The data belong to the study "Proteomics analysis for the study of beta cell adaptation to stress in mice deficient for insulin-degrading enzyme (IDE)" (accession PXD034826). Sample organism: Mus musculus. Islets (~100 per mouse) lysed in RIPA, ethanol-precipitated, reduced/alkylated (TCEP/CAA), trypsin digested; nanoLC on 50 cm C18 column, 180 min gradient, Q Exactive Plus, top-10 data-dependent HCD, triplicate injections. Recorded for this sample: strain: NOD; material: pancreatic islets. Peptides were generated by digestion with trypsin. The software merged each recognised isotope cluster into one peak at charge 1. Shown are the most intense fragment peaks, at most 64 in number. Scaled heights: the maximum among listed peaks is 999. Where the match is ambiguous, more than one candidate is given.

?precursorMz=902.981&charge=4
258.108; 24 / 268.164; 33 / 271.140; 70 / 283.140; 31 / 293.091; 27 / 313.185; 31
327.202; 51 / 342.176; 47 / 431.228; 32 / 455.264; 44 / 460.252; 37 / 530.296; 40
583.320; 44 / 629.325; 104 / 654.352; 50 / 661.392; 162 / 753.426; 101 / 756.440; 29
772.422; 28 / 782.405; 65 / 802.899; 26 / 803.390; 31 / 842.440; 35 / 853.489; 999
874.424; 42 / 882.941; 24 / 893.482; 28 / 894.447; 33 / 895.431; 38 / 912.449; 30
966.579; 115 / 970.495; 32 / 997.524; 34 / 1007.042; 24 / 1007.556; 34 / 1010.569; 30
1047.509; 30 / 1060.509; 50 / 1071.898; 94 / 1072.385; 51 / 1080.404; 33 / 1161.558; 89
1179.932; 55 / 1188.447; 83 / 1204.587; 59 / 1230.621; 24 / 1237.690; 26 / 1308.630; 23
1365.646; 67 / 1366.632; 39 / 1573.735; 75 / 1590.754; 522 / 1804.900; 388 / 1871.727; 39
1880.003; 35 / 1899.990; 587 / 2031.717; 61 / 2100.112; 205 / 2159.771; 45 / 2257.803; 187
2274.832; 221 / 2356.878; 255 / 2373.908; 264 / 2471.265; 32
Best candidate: AQAALQAVSAVQSGNLSLPGATANEGTLLPGQSPVLR with a sodium ion in place of a proton (+21.982 Da) (unlocalised)
P(correct): 0.40
Precursor neutral mass: 3607.895 Da
Fragment assignments: int LPG at 268.164, b3 at 271.140, int PGQ at 283.140, int ALQ at 313.185, b4 at 342.176, b5 at 455.264, b6 at 583.320, b7 at 654.352, b8 at 753.426, y7 at 756.440, y8 at 853.489, b10-H2O at 893.482, y9 at 966.579, y20++ at 1007.042, b11 at 1010.569, y19 at 1899.990, y21 at 2100.112, y25 at 2471.265